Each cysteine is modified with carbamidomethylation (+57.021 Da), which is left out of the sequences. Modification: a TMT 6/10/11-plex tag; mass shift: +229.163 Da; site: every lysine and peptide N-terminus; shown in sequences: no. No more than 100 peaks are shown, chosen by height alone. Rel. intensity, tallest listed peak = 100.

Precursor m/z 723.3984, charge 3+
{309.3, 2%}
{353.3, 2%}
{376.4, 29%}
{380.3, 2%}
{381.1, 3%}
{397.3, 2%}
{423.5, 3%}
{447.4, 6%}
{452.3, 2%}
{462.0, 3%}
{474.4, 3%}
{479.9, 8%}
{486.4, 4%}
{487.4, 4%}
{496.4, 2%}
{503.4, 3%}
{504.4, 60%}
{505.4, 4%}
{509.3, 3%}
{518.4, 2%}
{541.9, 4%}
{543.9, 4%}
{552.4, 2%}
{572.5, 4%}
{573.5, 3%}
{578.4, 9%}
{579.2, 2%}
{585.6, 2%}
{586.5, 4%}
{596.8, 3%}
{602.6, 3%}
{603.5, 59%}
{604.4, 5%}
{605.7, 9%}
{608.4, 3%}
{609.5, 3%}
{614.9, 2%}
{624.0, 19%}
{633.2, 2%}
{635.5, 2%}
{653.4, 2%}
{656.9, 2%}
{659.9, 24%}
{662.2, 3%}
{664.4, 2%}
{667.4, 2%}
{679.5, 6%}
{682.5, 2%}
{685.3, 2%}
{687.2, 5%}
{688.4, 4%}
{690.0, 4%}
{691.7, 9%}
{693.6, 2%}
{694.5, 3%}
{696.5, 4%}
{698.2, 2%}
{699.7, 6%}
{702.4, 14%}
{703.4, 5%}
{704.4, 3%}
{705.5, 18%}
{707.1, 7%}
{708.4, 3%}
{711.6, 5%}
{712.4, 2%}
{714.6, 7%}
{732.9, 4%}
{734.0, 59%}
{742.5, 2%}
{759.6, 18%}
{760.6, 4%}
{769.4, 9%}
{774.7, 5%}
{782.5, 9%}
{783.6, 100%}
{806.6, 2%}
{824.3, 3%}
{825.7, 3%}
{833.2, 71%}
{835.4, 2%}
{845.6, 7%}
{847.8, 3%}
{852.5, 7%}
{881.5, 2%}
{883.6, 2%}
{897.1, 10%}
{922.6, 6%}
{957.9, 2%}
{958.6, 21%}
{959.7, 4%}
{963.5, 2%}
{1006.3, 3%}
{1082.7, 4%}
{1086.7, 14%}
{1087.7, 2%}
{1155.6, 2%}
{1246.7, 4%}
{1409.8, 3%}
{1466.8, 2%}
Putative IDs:
1. TQLSDAIQCYGVVQK | firm, 99%
Molecular formula: C89[13C]8H160N22[15N]2O29S | Calculated mass: 2167.1713 Da | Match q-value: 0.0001 | Species: Homo sapiens | Order taken from the database: T1-L3, S4-D5
What each peak is:
mz,ion
376.4,y1
479.9,b7++
486.4,y2-H2O
487.4,y2-NH3
504.4,y2
505.4,y2 13C
541.9,y7++
543.9,b8++
572.5,b3
586.5,y3-NH3
603.5,y3
604.4,y3 13C
605.7,y8++
624.0,b9++
698.2,y10++
702.4,y4
703.4,y4 13C
705.5,b10++
734.0,b11++
759.6,y5
760.6,y5 13C
783.6,b12++
833.2,b13++
845.6,b6
897.1,b14++
922.6,y6
958.6,b7
959.7,b7 13C
1082.7,y7
1086.7,b8
1087.7,b8 13C
1246.7,b9
1409.8,b10
1466.8,b11

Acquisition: The biological source of the sample is Homo sapiens. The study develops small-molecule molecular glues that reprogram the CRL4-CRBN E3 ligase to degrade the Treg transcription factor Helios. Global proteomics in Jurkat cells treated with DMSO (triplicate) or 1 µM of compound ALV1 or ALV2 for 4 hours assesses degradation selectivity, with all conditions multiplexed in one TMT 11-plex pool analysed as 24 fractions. Conditions of this sample: run type: fraction series; strain: Jurkat; material: cells; health: T-cell acute lymphoblastic leukemia cell line; time: 4 hours; tmt channels: vehicle (DMSO) x3, ALV1 1 µM, ALV2 1 µM; fraction: 14. Digested with trypsin. Mass spectrometer Orbitrap Fusion Lumos, fragmentation CID. Low-resolution MS/MS; allow 0.5 m/z on fragment masses.